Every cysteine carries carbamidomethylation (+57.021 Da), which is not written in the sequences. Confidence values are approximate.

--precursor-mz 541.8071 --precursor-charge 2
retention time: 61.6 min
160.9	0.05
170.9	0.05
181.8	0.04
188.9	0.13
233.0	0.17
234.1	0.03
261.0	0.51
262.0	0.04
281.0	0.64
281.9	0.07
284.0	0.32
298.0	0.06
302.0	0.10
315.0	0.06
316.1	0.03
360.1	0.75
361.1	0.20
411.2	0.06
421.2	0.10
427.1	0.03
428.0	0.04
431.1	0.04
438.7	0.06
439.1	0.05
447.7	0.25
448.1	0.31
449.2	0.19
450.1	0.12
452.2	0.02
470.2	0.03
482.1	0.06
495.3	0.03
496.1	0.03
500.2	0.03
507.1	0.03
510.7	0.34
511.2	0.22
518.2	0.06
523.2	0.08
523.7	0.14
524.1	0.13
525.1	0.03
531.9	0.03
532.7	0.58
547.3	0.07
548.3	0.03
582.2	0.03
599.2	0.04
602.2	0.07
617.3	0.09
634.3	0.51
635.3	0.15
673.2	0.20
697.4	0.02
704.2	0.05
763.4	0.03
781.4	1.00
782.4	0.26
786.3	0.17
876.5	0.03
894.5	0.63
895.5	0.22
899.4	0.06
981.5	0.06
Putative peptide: TSLFSVSTLK
Probability: 99%
PTMs: none; Calculated mass: 1081.6019 Da; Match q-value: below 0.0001; Protein: non-specific protein-tyrosine kinase (HLI17_26515, A0A7Y2W7U8); Location: 127-136; Precursor neutral mass: 1081.600 Da; Residues whose order the peaks leave open: S7-K10
Explained peaks:
mz,ion
448.1,y4
547.3,y5 +V
634.3,y6 +S
781.4,y7 +F
894.5,y8 +L
447.7,y8++
981.5,y9 +S
188.9,b2 +TS
302.0,b3 +L
763.4,y7-H2O
876.5,y8-H2O
170.9,b2-H2O
284.0,b3-H2O
518.2,b5-H2O
704.2,b7-H2O
160.9,a2
421.2,a4
617.3,b6-H2O or y6-NH3
532.7,precursor-H2O++
548.3,y5 isotope
782.4,y7 isotope
895.5,y8 isotope

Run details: Biological source: Rhizobium cf. leguminosarum. The proteins had been digested by trypsin. Acquired on LTQ Orbitrap Elite with CID. Fragment masses are of low resolution, good to about 0.5 m/z.